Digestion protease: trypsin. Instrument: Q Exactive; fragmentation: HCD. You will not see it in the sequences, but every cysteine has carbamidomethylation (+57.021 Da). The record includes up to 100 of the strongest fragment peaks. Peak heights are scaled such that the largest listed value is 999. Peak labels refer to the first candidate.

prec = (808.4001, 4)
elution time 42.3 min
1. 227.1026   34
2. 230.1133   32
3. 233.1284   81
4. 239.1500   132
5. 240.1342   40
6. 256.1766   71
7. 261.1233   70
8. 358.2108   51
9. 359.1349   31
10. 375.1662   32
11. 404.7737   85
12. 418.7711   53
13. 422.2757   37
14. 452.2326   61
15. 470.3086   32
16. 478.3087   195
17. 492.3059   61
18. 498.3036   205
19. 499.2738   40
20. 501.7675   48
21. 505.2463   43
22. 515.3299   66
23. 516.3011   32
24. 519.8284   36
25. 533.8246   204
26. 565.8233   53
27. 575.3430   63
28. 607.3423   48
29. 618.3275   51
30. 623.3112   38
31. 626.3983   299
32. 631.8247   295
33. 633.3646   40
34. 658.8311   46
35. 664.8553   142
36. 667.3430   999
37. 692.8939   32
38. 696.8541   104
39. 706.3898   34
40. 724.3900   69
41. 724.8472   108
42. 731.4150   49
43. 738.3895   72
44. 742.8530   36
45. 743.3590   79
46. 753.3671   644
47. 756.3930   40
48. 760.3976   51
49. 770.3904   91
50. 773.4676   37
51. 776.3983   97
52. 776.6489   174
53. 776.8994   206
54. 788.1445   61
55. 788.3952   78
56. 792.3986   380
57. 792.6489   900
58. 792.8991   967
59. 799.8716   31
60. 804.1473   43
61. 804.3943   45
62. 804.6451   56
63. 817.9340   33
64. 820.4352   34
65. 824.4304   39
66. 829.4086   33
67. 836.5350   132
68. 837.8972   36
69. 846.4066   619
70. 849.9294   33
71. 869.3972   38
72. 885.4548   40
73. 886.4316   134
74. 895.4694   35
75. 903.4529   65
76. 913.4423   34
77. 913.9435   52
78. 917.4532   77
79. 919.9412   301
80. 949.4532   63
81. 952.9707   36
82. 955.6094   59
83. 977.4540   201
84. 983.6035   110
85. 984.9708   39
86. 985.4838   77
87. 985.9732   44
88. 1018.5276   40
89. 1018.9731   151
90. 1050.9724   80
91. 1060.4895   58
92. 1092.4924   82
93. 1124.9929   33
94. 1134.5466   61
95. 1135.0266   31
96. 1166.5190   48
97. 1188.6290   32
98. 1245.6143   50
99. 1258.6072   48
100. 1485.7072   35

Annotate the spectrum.
y5+ (516.3011); y9+ (903.4529); y9++ (452.2326); y10++ +V (501.7675); y12++ +PY (631.8247); y13++ +A (667.3430); y15++ +GD (753.3671); y16++ +W (846.4066); y17++ +F (919.9412); y18++ +D (977.4540); y19++ +M[Oxidation] (1050.9724); b2+ +VR (256.1766); b4+ +LE (498.3036); b5+ +K (626.3983); b7+ +PL (836.5350); b7++ (418.7711); b8+ +F (983.6035); b8++ (492.3059); b9++ +M[Oxidation] (565.8233); b11++ +M[Oxidation]D (696.8541); b12++ +F (770.3904); b15++ +WGD (949.4532); b16++ +A (984.9708); y5-NH3+ (499.2738); y8-NH3+ (829.4086); y9-NH3+ (886.4316); y12-NH3+ (1245.6143); y12-NH3++ (623.3112); y13-NH3++ (658.8311); y16-NH3++ (837.8972); y19-CH4SO++ (1018.9731); b2-NH3+ (239.1500); a4+ (470.3086); a8+ (955.6094); precursor-CH4SO++++ (792.3986); precursor-NH3++++ (804.1473); int PY-CO (233.1284); int PY (261.1233); int PLF (358.2108); int WGD (359.1349); int PLFM[Oxidation] (505.2463); precursor-CH4SO++++ isotope (792.6489); precursor-CH4SO++++ 2nd isotope (792.8991); precursor-NH3++++ isotope (804.3943); precursor-NH3++++ 2nd isotope (804.6451)

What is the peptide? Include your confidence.
VRLEKPLFM[Oxidation]M[Oxidation]DFWGDAPYVGGCIAGGRR
Conf.: 0.99

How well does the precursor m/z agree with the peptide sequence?
That is an error of +2.8 ppm, since the calculated m/z is 808.3979.